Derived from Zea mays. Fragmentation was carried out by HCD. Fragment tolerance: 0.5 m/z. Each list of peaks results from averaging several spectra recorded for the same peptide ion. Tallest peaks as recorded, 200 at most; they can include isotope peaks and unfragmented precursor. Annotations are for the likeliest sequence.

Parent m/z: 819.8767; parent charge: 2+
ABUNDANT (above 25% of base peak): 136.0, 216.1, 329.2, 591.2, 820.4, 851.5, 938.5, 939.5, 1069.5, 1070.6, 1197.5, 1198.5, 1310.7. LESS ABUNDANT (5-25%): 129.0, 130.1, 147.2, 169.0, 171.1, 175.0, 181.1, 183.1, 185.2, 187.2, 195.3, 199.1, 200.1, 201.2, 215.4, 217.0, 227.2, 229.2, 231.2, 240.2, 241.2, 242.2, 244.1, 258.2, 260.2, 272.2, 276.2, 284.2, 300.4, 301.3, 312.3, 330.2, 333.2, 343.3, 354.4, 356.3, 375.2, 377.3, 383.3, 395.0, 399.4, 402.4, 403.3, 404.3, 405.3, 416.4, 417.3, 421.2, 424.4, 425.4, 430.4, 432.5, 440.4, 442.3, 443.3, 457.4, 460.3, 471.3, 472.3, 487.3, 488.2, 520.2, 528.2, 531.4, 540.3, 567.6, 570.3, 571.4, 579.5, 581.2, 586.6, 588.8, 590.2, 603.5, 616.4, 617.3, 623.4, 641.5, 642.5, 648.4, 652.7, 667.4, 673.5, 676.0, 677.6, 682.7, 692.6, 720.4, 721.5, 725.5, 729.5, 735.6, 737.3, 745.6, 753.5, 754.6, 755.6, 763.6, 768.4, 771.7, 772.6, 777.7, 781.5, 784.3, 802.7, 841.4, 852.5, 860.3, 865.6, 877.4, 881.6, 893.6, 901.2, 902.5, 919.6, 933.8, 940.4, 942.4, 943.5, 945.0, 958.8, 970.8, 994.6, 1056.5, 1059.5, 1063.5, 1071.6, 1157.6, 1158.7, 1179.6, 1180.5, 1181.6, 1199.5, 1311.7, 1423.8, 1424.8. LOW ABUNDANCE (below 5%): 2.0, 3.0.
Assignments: 175.0 y1 +R, 276.2 y2 +T, 405.3 y3 +E, 520.2 y4 +D, 591.2 y5 +A, 720.4 y6 +E, 851.5 y7 +M, 938.5 y8 +S, 1069.5 y9 +M, 1197.5 y10 +Q, 1310.7 y11 +L, 1423.8 y12 +L, 216.1 b2 +SQ, 329.2 b3 +L, 442.3 b4 +L, 570.3 b5 +Q, 919.6 b8 +MSM, 258.2 y2-H2O, 1180.5 y10-NH3, 199.1 b2-NH3, 312.3 b3-NH3, 424.4 b4-H2O, 425.4 b4-NH3, 902.5 b8-NH3, 673.5 a6, 721.5 y6 13C, 939.5 y8 13C, 1070.6 y9 13C, 1181.6 y10-NH3 13C, 1198.5 y10 13C, 1311.7 y11 13C, 1424.8 y12 13C
Peptide candidates:
1. SQLLQMSMEADETR - 99%
Modifications: none
Formula: C65H111N19O26S2